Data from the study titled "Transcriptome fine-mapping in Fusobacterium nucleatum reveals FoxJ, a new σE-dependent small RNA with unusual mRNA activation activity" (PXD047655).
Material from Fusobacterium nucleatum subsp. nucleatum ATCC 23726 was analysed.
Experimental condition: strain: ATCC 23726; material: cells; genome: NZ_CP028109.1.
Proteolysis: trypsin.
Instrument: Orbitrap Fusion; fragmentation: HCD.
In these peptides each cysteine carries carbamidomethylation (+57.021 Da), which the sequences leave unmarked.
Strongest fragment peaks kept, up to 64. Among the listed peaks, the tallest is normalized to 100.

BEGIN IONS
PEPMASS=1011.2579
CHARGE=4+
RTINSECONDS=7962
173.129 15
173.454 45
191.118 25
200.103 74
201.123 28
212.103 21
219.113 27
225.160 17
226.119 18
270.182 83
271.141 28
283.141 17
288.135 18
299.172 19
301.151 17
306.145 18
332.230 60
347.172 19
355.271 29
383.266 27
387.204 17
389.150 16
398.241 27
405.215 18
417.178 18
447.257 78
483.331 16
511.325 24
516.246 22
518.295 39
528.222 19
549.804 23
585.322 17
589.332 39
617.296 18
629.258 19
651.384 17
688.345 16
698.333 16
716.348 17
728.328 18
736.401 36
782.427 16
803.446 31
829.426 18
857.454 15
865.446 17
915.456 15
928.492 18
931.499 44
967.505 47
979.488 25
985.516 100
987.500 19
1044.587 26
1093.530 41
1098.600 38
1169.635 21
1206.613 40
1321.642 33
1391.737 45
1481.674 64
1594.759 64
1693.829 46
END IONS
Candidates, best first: none found
Measured neutral mass: 4041.002 Da